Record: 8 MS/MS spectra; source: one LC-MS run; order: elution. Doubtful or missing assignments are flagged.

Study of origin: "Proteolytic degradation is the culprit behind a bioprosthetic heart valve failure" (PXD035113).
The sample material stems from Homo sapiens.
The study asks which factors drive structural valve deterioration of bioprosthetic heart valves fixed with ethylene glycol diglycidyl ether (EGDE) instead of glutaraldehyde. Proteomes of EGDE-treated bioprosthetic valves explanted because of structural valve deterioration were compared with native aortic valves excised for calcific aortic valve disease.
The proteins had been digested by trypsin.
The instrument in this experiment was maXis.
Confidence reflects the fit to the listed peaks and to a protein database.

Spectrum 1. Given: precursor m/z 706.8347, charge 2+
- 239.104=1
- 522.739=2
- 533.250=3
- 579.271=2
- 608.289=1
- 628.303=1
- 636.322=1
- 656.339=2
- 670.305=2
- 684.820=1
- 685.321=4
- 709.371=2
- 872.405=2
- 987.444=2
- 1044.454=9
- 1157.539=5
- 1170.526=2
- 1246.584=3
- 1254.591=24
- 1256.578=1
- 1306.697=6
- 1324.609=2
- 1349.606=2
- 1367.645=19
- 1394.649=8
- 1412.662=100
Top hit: unknown
Measured neutral mass: 1411.655 Da

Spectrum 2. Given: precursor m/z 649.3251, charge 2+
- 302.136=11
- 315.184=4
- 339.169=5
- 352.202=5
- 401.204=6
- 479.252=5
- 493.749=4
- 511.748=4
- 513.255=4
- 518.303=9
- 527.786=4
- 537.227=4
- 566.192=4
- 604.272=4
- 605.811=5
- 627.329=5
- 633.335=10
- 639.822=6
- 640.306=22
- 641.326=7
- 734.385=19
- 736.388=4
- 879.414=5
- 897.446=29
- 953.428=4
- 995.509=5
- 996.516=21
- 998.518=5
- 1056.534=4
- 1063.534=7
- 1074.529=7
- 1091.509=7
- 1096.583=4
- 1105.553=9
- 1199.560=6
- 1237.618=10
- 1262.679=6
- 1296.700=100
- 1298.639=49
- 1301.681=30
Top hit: SDVVYTDWK[+57.0215]K (favoured)
Measured neutral mass: 1296.636 Da
Annotation:
ion	m/z
y6+	897.446
y7+	996.516
y5+	734.385
b3+	302.136
y4+	633.335
y3+	518.303
b4+	401.204
y9++	605.811

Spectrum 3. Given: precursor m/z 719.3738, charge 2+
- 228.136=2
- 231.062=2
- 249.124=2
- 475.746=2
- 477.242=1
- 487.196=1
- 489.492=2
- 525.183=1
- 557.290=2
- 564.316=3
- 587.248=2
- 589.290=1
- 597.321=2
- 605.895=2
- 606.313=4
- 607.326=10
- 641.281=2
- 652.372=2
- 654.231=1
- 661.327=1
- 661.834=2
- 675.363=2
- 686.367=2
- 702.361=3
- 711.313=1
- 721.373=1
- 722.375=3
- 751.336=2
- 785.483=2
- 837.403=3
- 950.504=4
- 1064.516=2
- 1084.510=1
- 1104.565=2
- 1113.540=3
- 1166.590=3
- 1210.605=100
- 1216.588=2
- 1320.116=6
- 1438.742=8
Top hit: VQPYLDDFQK[+57.0215]K (outside chance) / VQPYLDD[+57.0215]FQKK (outside chance)
Localization is not certain.
Measured neutral mass: 1436.733 Da
Annotation under the best match:
ion	m/z
y9+	1210.605
y7+	950.504
y6+	837.403
y8+	1113.540
y5+	722.375
b2+	228.136
int(DD)	231.062
y7++	475.746
y8++	557.290
y10-NH3++	661.327

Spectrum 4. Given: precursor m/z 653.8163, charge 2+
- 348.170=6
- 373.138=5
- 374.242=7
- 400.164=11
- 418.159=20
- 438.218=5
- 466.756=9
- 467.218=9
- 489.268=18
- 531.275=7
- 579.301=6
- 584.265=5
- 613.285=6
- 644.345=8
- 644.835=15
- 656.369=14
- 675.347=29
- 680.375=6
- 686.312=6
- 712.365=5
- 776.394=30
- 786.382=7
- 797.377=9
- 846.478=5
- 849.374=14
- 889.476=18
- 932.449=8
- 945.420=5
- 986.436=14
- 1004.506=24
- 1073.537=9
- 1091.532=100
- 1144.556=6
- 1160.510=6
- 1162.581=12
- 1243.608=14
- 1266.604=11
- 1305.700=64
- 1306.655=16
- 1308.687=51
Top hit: none found
Measured neutral mass: 1305.618 Da

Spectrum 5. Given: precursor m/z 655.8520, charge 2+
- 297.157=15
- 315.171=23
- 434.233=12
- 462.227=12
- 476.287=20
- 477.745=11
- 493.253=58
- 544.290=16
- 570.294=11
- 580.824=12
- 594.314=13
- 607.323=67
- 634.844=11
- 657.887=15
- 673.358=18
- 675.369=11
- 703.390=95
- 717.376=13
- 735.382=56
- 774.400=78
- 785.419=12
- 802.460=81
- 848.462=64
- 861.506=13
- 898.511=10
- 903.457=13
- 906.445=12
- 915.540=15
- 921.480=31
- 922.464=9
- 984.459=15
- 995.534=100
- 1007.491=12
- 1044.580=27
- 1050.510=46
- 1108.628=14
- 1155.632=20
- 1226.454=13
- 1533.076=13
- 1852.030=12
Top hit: HNQLPLVIEFT (probable)
Cleavages seen: 5 of 10
Taxon: Homo sapiens
Measured neutral mass: 1309.689 Da
Specificity: one end was not made by the enzyme
Annotation:
ion	m/z
b6+	703.390
b7+	802.460
b4+	493.253
b9+	1044.580
y10-H2O+	1155.632
b8+	915.540
b8-NH3+	898.511

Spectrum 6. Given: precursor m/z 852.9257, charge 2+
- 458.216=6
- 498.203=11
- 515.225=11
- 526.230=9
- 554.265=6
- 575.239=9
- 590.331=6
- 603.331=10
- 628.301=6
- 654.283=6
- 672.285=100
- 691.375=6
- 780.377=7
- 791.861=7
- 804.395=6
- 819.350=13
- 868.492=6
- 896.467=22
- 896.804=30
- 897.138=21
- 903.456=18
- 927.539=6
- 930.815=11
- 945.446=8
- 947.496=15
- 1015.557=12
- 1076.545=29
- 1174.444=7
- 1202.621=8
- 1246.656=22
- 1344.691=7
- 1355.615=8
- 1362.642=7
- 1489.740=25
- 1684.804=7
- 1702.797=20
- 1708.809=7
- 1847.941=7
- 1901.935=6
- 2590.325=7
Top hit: TVAAPSVFIFPPSDEQ (probable)
Cleavages seen: 4 of 15
Measured neutral mass: 1703.837 Da
Specificity: one end was not made by the enzyme
Annotation:
ion	m/z
y6+	672.285
y7+	819.350
b10-H2O+	1015.557
y5+	575.239
y12+	1362.642
y6-H2O+	654.283
b9-H2O+	868.492

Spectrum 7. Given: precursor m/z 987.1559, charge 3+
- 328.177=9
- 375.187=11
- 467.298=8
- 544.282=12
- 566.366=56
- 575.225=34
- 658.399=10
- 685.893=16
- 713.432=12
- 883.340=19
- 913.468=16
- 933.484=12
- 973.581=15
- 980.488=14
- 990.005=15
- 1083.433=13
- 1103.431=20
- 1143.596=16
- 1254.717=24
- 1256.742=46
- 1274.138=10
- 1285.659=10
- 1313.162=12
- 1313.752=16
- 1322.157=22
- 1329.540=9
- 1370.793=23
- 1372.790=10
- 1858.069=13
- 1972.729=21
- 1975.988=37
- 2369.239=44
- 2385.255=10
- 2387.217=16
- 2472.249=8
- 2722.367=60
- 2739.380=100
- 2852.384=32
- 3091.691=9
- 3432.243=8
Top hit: YGPPC[+57.0215]P[+15.9949]SC[+57.0215]PAPEFLGGPSVFLFPPKPK (outside chance) / YGPPC[+57.0215]PSC[+57.0215]P[+15.9949]APEFLGGPSVFLFPPKPK (outside chance) / YGP[+15.9949]PC[+57.0215]PSC[+57.0215]PAPEFLGGPSVFLFPPKPK (outside chance) / YGPP[+15.9949]C[+57.0215]PSC[+57.0215]PAPEFLGGPSVFLFPPKPK (outside chance)
Localization is not certain.
Measured neutral mass: 2958.446 Da
Annotation under the best match:
ion	m/z
y25+	2739.380
y25-NH3+	2722.367
y5+	566.366
y11+	1256.742
b5+	575.225
y13+	1370.793
b10+	1103.431
y13++	685.893
y12+	1313.752
y8+	973.581
y24-NH3++	1313.162
y6+	713.432
y22+	2385.255
b12+	1329.540

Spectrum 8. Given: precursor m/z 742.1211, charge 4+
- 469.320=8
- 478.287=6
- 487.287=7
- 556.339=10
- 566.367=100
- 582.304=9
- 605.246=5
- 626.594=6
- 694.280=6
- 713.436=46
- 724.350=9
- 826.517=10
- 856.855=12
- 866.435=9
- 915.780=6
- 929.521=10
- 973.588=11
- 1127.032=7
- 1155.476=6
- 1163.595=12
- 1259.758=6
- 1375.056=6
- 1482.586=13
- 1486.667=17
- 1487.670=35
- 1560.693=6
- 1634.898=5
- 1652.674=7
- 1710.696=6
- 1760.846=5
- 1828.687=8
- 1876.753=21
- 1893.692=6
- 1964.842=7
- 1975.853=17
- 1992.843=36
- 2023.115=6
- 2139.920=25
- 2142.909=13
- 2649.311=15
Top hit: YGPPC[+57.0215]PSC[+57.0215]PAPEFLGGPSVFLFPPKPK + a sodium ion in place of a proton (+21.982 Da) (site open) (uncertain)
Measured neutral mass: 2964.455 Da
Annotation:
ion	m/z
y5+	566.367
y6+	713.436
b19+	1992.843
b20+	2139.920
b13+	1482.586
y8+	973.588
y7+	826.517
y4+	469.320
b15+	1652.674
y25+++	915.780